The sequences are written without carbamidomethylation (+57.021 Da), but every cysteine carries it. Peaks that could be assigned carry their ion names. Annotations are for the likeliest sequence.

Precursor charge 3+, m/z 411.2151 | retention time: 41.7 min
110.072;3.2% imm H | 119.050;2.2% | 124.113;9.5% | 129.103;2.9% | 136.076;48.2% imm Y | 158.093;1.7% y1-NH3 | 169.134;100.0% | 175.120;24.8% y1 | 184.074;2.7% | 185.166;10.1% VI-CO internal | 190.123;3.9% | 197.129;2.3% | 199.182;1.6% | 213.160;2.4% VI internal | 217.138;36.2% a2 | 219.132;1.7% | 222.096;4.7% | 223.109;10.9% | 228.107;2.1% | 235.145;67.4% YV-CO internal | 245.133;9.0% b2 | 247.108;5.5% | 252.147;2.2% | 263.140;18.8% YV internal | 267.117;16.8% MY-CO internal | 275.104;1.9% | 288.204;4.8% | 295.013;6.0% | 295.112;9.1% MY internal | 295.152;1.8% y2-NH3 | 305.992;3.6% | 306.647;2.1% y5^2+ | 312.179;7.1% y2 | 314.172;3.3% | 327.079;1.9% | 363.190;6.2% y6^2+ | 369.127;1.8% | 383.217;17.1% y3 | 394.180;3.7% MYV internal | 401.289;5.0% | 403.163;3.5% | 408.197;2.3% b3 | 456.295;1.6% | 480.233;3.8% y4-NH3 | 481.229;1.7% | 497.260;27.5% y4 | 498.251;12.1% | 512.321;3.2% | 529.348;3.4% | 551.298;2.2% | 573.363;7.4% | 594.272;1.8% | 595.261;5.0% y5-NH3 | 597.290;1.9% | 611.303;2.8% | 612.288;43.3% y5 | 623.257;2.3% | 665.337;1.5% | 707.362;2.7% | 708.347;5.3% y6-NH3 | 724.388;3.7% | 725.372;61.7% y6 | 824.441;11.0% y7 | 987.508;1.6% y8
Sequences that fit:
1) LMYVIN[+0.9840]NAHR (0.85)
2) LMYVINN[+0.9840]AHR (0.15)
The fragments leave the site open.
Modified residues: deamidation on N6 | Calculated mass: 1230.6179 Da | Precursor error: +4.5 ppm | Cleavages seen: 8 of 9 | Protein match: Cilia- and flagella-associated protein 52 (CFAP52, Q8N1V2) | Location: 408-417 | Order not shown by the fragments: L1-M2

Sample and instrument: The sample under study is from Homo sapiens. Digestion enzyme: trypsin. Fragmentation = HCD.